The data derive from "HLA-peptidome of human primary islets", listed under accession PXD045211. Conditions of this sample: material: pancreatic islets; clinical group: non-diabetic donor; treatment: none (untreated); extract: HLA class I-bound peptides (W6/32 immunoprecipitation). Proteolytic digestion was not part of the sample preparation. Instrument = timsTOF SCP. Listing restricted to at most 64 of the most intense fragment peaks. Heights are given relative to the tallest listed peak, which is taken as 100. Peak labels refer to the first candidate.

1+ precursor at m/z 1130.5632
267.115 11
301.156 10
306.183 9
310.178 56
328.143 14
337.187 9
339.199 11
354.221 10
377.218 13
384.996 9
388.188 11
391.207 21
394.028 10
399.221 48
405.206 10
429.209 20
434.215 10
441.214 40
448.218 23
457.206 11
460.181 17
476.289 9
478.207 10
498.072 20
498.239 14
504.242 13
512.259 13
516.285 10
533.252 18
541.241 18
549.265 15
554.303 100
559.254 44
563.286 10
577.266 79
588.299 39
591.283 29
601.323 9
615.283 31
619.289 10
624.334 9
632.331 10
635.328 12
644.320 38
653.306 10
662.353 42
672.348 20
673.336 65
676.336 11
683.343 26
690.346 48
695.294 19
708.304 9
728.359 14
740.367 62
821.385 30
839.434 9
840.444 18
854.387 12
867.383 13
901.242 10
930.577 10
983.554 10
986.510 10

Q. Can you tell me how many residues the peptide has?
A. Length: 10 residues.

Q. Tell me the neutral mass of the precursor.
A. The value is 1129.556 Da, the product of (m/z − 1.00728) and 1.

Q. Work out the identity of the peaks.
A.
310.178 y2
441.214 y3
554.303 y4
683.343 y5
740.367 y6
839.434 y7
986.510 y8
391.207 b4
448.218 b5
577.266 b6
690.346 b7
821.385 b8
559.254 b6-H2O
672.348 b7-H2O
549.265 a6
662.353 a7
399.221 internal-VGEL

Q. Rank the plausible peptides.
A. GSFVGELMYK, probability 99%

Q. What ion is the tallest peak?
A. m/z: 554.303 | Ion: y4 | Description: the last 4 residues (LMYK), charge 1+